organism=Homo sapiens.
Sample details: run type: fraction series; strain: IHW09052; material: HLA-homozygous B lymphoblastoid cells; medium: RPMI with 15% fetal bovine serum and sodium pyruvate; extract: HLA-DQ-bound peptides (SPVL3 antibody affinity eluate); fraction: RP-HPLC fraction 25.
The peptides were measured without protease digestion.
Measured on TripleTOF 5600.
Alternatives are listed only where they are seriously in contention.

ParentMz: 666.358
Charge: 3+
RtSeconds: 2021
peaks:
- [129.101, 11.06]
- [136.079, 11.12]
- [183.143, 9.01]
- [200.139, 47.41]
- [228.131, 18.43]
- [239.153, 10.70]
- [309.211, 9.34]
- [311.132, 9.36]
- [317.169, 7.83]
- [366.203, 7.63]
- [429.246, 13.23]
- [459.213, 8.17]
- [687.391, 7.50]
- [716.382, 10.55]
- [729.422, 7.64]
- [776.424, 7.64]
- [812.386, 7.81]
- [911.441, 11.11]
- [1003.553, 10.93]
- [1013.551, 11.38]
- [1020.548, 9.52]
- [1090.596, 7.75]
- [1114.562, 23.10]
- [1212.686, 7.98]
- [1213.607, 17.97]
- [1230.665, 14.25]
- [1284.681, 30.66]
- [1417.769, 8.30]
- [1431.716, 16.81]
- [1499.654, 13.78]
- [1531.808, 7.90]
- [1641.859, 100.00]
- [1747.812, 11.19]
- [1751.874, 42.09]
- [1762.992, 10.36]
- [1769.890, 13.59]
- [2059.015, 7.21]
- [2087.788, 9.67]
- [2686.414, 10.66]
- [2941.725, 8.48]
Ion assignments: 311.132 y2 +YE, 1114.562 y9, 1213.607 y10 +V, 1284.681 y11 +A, 1431.716 y12 +F, 716.382 y12 2+, 1641.859 y14 +PI, 1769.890 y15 +Q, 228.131 b2 +NI, 729.422 b13 2+, 1751.874 y15-H2O, 200.139 a2, 429.246 internal PIFA
Top hit: NIQPIFAVTSRMVKTYE, 0.99
Mods: none
Formula: C90H145N23O26S
Calculated mass: 1996.0452 Da